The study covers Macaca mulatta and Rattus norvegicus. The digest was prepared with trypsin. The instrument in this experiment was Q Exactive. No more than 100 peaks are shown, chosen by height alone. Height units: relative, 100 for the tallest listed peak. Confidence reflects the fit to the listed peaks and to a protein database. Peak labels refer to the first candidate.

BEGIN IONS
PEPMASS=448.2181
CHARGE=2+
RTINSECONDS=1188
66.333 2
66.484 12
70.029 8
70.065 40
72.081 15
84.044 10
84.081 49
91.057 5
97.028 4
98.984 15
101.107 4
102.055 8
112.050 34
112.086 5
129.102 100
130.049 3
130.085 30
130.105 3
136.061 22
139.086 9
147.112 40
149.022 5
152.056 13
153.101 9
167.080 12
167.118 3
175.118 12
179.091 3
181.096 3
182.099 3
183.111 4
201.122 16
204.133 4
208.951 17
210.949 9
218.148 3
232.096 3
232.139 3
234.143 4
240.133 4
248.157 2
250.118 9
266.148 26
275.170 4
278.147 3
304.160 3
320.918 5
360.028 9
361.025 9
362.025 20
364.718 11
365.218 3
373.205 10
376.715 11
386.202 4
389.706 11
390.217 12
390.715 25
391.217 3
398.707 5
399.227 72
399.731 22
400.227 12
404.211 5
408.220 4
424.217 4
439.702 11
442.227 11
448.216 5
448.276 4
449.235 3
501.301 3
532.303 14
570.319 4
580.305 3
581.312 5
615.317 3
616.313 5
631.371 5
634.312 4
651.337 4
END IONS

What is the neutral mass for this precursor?
894.422 Da; that is (m/z − 1.00728) times 2.

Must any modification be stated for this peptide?
Affirmative: phosphorylation on S1.

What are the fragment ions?
70.07: imm. P | 72.08: imm. V | 84.04: imm. E-H2O | 84.08: imm. K-NH3 | 101.11: imm. K | 102.06: imm. E | 129.10: y1-H2O | 130.09: y1-NH3 | 130.11: y1-H2O iso1 | 147.11: y1 | 167.08: b2-H3PO4 | 201.12: y2-NH3 | 218.15: y2 | 266.15: b3-H3PO4 | 275.17: y3 | 364.72: y7++ | 365.22: y7++ iso1 | 386.20: y4-H2O | 399.23: precursor-H3PO4++ | 399.73: precursor-H3PO4++ iso1 | 404.21: y4 | 439.70: precursor-NH3++ | 448.22: precursor++ | 532.30: y5 | 580.31: b6-H3PO4 | 631.37: y6 | 651.34: b7-H3PO4

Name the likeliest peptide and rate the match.
S(+79.97)PVKEGAK
Chance of being right: 99%
Lower-ranked matches: nothing close

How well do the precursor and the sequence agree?
Using the theoretical m/z of 448.2179, one obtains an error of +0.5 ppm.

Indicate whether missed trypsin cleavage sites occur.
1 (after K4).

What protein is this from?
Neurofilament heavy polypeptide (Nefh, P16884, Rattus norvegicus), residues 768 to 775.